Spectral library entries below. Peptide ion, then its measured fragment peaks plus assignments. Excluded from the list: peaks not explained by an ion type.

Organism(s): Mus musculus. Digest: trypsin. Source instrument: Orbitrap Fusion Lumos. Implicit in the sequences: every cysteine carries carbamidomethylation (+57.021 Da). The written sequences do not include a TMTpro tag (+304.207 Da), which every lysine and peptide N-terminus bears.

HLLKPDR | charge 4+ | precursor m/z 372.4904
- mz[110.072]=100 (H immonium)
- mz[175.120]=92 (y_1)
- mz[442.276]=87 (b_1)
- mz[305.216]=62 (intact tag)
- mz[387.201]=37 (y_3)
- mz[414.280]=35 (a_1)
- mz[221.642]=33 (b_1^2)
- mz[466.798]=20 (y_5^2)
- mz[410.255]=16 (y_4^2)
- mz[555.361]=11 (b_2)
- mz[158.093]=11 (y_1-NH3)
- mz[370.173]=10 (y_3-NH3)
- mz[523.342]=8 (y_6^2)
- mz[273.122]=6 (y_2-NH3)
- mz[112.088]=6 (R-NH3 immonium)
- mz[278.187]=6 (b_2^2)
- mz[546.400]=5 (internal LK)
- mz[213.088]=4 (internal PD)
- mz[194.104]=4 (y_3^2)
Conf.: 98%

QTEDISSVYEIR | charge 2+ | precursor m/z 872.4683
- mz[175.120]=100 (y_1)
- mz[288.204]=80 (y_2)
- mz[966.525]=56 (y_8)
- mz[778.391]=40 (b_4)
- mz[136.076]=31 (Y immonium)
- mz[305.217]=29 (intact tag)
- mz[158.093]=20 (y_1-NH3)
- mz[433.276]=19 (b_1)
- mz[1065.547]=15 (b_7)
- mz[271.178]=15 (y_2-NH3)
- mz[1047.530]=15 (b_7-H2O)
- mz[1081.553]=13 (y_9)
- mz[891.475]=12 (b_5)
- mz[663.365]=12 (b_3)
- mz[346.125]=11 (internal TED)
- mz[978.497]=11 (b_6)
- mz[405.278]=11 (a_1)
- mz[534.324]=10 (b_2)
- mz[1311.659]=8 (y_11)
- mz[580.308]=8 (y_4)
- mz[1064.531]=8 (y_9-NH3)
- mz[853.435]=8 (y_7)
- mz[112.088]=7 (R-NH3 immonium)
- mz[863.958]=7 (precursor-NH3^2)
Conf.: 90%

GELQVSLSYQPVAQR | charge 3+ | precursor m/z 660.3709
- mz[732.424]=100 (b_4)
- mz[491.280]=97 (b_2)
- mz[136.076]=91 (Y immonium)
- mz[570.338]=83 (y_5)
- mz[604.365]=77 (b_3)
- mz[948.496]=43 (y_8)
- mz[101.071]=33 (Q immonium)
- mz[175.120]=26 (y_1)
- mz[1148.607]=25 (y_10)
- mz[861.459]=22 (y_7)
- mz[698.398]=21 (y_6)
- mz[900.510]=20 (b_6-H2O)
- mz[831.495]=19 (b_5)
- mz[553.315]=15 (y_5-NH3)
- mz[223.109]=12 (internal SY-CO)
- mz[374.214]=12 (y_3)
- mz[681.375]=11 (y_6-NH3)
- mz[576.371]=11 (a_3)
- mz[362.236]=11 (b_1)
- mz[305.216]=10 (intact tag)
- mz[1061.574]=9 (y_9)
- mz[173.130]=9 (internal SL-CO)
- mz[704.434]=9 (a_4)
- mz[201.124]=8 (internal SL)
- mz[918.529]=8 (b_6)
- mz[292.130]=8 (internal YQ)
- mz[200.105]=8 (internal AQ)
- mz[169.135]=8 (internal PV-CO)
- mz[102.055]=7 (E immonium)
- mz[197.129]=7 (internal PV)
- mz[251.104]=6 (internal SY)
- mz[357.188]=6 (y_3-NH3)
- mz[473.286]=6 (y_4)
- mz[303.180]=5 (y_2)
- mz[158.093]=5 (y_1-NH3)
- mz[463.288]=5 (a_2)
Conf.: 99%

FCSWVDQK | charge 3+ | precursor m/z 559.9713
- mz[159.092]=100 (W immonium)
- mz[451.322]=75 (y_1)
- mz[305.216]=54 (intact tag)
- mz[699.348]=52 (b_3)
- mz[120.082]=36 (F immonium)
- mz[612.317]=34 (b_2)
- mz[452.285]=30 (b_1)
- mz[694.409]=28 (y_3)
- mz[579.386]=17 (y_2)
- mz[562.354]=16 (y_2-NH3)
- mz[671.356]=14 (a_3)
- mz[885.427]=13 (b_4)
- mz[857.434]=12 (a_4)
Conf.: 99%